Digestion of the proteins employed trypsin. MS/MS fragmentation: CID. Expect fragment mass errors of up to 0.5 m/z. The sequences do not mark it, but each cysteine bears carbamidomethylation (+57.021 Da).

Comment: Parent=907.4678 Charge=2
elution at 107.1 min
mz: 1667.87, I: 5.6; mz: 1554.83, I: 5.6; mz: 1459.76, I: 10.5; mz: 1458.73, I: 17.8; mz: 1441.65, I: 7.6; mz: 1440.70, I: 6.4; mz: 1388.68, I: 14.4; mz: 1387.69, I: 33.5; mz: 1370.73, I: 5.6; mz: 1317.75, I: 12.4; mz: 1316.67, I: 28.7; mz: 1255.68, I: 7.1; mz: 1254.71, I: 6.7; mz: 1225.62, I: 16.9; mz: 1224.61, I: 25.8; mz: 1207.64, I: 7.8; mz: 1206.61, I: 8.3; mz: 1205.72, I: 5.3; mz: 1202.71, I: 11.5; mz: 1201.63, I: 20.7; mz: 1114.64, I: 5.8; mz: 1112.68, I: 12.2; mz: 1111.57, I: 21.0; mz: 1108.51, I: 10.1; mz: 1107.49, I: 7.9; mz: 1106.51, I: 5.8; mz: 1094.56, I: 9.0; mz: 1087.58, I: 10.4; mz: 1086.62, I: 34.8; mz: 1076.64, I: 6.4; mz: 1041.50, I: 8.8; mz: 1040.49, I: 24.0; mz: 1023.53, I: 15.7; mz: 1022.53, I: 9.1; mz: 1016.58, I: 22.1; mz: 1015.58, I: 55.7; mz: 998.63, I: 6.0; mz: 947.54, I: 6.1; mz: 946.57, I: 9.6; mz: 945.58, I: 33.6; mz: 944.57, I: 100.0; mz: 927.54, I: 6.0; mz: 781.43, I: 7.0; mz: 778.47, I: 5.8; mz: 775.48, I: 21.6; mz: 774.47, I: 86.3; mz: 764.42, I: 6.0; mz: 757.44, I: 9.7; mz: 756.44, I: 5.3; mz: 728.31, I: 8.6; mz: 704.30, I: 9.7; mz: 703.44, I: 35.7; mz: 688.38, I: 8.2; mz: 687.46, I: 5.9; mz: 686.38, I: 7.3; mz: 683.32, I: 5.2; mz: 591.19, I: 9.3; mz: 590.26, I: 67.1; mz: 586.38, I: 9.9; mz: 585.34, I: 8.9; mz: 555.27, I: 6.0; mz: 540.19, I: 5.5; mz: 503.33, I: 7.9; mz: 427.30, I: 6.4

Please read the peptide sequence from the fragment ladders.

Precursor (2+) at m/z 907.4678: neutral mass 1812.921 Da.

Here is the y series, read from the C-terminus and starting from water plus a proton (19.018):
y? 503.33: +484.31 = a stretch that the mass alone does not identify
y? 590.26: +86.93 = S
y? 703.44: +113.18 = L/I
y? 774.47: +71.03 = A
y? 944.57: +170.10 = possibly A + V, or G + L/I (order not shown)
y? 1015.58: +71.01 = A
y? 1086.62: +71.04 = A
y? 1201.63: +115.01 = D
y? 1316.67: +115.04 = D
y? 1387.69: +71.02 = A
y? 1458.73: +71.04 = A
From the final y ion to the whole peptide (MH+): 355.20 = a stretch that the mass alone does not identify

The b series is read from the N-terminus and starts from a proton (1.007):
b? 427.30: +426.29 = a stretch that the mass alone does not identify
b? 728.31: +301.01 = possibly D + W (order not shown)
b? 1040.49: +312.18 = perhaps R + R
b? 1111.57: +71.08 = A
b? 1224.61: +113.04 = L/I
b? 1554.83: +330.22 = a stretch that the mass alone does not identify
b? 1667.87: +113.04 = L/I
From the last b ion up to MH+ less water: 128.05 = K/Q

The complement of y 503.33 lies 243.22 from b 1554.83: possibly D + K/Q, or E + N, or G + W, or R + S (order not shown)

Partial sequence: [355.20]AADDAA[170.10]ALS[243.22]L(K/Q). Any L could be I.

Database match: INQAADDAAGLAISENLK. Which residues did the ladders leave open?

355.20 = INQ (calculated 355.186)
170.10 = GL (calculated 170.106)
243.22 = EN (calculated 243.086)
Whole peptide: calculated 1812.922 Da, measured 1812.921.

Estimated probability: 0.99
Identified fragments: b4 (427.30), y4 (503.33), a6 (585.34), y5 (590.26), y5 M+1 (591.19), y6-NH3 (686.38), y6 (703.44), y6 M+1 (704.30), b7 (728.31), y7-H2O (756.44), y7-NH3 (757.44), y7 (774.47), y7 M+1 (775.48), b8-H2O (781.43), y9 (944.57), y9 M+1 (945.58), y10-NH3 (998.63), y10 (1015.58), y10 M+1 (1016.58), b11-H2O (1022.53), b11-NH3 (1023.53), b11 (1040.49), b11 M+1 (1041.50), y11 (1086.62), y11 M+1 (1087.58), b12-NH3 (1094.56), b12 (1111.57), b12 M+1 (1112.68), y12 (1201.63), y12 M+1 (1202.71), b13-H2O (1206.61), b13 (1224.61), b13 M+1 (1225.62), y13 (1316.67), y13 M+1 (1317.75), y14-NH3 (1370.73), y14 (1387.69), y14 M+1 (1388.68), y15-NH3 (1441.65), y15 (1458.73), y15 M+1 (1459.76), b16 (1554.83), b17 (1667.87)